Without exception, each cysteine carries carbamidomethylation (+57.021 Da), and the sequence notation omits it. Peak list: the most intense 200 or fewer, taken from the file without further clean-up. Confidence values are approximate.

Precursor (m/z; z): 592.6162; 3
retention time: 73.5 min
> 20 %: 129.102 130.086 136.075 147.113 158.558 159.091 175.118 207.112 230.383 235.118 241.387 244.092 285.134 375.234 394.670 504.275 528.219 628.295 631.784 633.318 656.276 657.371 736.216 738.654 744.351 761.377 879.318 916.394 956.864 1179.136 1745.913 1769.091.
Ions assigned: 136.075 = imm. Y, 175.118 = y1, 235.118 = internal-PH, 244.092 = internal-QD, 285.134 = internal-HF, 375.234 = y3, 394.670 = b6^2, 504.275 = y4, 528.219 = internal-HFQD, 633.318 = y5, 656.276 = b5-NH3, 744.351 = y6-NH3, 761.377 = y6, 916.394 = b7
Shortlist: {"YPHFQDQVQEELSR": "99%"}
Modifications: none | Elemental formula: C78H114N22O26 | Error: -0.4 ppm | Matched intensity: 56% | Cleavages seen: 7 of 13 | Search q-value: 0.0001 | Precursor neutral mass: 1774.827 Da

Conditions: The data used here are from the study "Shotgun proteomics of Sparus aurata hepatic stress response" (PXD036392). In terms of species, the sample is from Sparus aurata. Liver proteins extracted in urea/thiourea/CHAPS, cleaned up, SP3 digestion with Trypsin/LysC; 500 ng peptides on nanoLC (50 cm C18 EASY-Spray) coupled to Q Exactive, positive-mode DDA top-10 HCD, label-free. Experimental condition: material: liver; trial: overcrowding; time: 54 days. enzyme=trypsin. The instrument was Q Exactive.